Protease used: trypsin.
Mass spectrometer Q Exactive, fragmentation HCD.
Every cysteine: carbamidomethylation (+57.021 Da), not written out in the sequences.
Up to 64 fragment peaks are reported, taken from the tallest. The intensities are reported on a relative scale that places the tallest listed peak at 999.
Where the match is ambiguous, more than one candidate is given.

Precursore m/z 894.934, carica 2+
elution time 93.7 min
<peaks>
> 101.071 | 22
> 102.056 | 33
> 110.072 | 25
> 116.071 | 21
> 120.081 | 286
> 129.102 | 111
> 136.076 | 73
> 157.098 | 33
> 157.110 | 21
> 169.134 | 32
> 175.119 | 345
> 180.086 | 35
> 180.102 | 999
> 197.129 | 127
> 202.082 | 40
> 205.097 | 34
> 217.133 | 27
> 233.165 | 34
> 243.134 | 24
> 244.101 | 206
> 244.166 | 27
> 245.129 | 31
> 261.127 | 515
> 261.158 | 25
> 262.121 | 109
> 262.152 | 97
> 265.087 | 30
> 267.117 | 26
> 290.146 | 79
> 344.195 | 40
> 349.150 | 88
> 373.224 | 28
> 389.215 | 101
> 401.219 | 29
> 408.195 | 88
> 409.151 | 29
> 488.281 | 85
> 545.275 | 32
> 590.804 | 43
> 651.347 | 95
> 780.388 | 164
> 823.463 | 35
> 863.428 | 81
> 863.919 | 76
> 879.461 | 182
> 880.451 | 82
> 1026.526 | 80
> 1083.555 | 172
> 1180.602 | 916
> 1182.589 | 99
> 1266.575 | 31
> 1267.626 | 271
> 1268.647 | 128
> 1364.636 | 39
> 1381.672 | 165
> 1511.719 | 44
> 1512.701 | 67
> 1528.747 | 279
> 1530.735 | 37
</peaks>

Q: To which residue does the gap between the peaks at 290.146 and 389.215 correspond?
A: Subtraction gives 99.069, which matches the residue mass of valine (V) (99.068).

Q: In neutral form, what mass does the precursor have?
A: 1787.853 Da, where the mass equals 2 times (m/z − 1.00728).

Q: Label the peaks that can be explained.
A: 175.12 y1, 290.15 y2, 389.22 y3, 488.28 y4, 651.35 y5, 780.39 y6, 879.46 y7, 1026.53 y8, 1083.56 y9, 1180.60 y10, 590.80 y10²⁺, 1267.63 y11, 1381.67 y12, 1528.75 y13, 261.13 b2, 408.20 b3, 157.11 y1-H2O, 1511.72 y13-NH3, 197.13 b2-CH4SO, 344.20 b3-CH4SO, 545.28 b5-CH4SO, 202.08 int. NS, 205.10 int. GF, 262.12 int. FN, 349.15 int. FNS, 401.22 int. PGFV, 409.15 int. M[Oxidation]FN, 102.06 immonium E, 120.08 immonium F, 136.08 immonium Y

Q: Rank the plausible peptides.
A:
#1 LM[Oxidation]FNSPGFVEYVVDR: firm

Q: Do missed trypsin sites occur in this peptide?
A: No missed sites.